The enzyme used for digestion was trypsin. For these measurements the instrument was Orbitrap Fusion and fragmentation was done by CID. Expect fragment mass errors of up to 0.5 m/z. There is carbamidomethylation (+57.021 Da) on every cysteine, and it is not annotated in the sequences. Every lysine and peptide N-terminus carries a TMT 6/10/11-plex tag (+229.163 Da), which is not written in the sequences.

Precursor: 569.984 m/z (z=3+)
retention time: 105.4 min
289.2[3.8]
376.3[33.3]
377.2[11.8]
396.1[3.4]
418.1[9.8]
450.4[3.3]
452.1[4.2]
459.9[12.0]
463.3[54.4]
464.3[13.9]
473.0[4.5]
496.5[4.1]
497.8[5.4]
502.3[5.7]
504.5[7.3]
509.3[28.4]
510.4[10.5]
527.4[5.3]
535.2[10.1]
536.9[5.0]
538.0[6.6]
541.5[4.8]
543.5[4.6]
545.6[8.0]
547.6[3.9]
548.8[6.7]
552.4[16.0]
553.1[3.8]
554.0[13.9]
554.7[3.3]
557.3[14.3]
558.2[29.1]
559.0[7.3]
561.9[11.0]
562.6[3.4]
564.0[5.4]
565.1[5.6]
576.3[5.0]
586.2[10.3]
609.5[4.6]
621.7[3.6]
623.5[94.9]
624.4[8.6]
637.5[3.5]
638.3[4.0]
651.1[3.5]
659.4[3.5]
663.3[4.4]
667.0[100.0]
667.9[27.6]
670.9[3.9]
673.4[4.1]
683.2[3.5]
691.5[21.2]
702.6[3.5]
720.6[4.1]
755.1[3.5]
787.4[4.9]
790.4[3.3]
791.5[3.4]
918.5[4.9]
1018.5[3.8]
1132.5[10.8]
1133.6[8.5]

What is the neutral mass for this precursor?
Applying (m/z − 1.00728) × 3 yields 1706.930 Da.

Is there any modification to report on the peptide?
The answer is no.

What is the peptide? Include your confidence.
EQVNSMVDISK (almost certain)

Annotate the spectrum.
376.3: y1, 463.3: y2, 576.3: y3, 691.5: y4, 790.4: y5, 561.9: y8++, 787.4: b5, 918.5: b6, 459.9: b6++, 509.3: b7++, 1132.5: b8, 623.5: b9++, 667.0: b10++, 673.4: y4-H2O, 377.2: y1 iso1, 464.3: y2 iso1, 1133.6: b8 iso1

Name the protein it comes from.
Intermediate conductance calcium-activated potassium channel protein 4 (KCNN4, O15554), residues 363 to 373.